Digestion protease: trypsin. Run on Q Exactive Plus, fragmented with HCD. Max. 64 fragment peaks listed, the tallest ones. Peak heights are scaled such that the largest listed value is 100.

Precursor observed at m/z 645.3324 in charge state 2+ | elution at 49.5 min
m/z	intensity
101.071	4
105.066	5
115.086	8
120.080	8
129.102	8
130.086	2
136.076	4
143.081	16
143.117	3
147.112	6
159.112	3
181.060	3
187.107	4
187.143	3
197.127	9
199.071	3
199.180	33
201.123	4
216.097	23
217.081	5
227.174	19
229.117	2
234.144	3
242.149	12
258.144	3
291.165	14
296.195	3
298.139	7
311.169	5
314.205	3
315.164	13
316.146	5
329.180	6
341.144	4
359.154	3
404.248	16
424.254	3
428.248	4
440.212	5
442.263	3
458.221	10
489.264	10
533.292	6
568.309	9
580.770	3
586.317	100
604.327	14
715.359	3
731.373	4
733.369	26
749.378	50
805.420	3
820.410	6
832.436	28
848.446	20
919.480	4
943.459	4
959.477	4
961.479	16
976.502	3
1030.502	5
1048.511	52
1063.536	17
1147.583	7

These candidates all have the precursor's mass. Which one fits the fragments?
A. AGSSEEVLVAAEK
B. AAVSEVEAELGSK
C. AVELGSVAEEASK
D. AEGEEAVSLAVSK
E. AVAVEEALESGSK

B, that is, AAVSEVEAELGSK. b and y ions matched in the spectrum: 3 for A, 15 for B, 4 for C, 3 for D and 6 for E.

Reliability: confident, 99%
What each peak is: y1 147.112, y2 234.144, y3 291.165, y4 404.248, y5 533.292, y6 604.327, y7 733.369, y8 832.436, y9 961.479, y10 1048.511, y11 1147.583, b2 143.081, b3 242.149, b4 329.180, b5 458.221, y1-H2O 129.102, y1-NH3 130.086, y6-H2O 586.317, y7-H2O 715.359, y10-H2O 1030.502, b4-H2O 311.169, b5-H2O 440.212, a2 115.086, internal VS-CO 159.112, internal VS 187.107, internal SE-H2O 199.071, internal EV-CO 201.123, internal SE 217.081, internal EV 229.117, internal AVS 258.144, internal VSE-H2O 298.139, internal VSE 316.146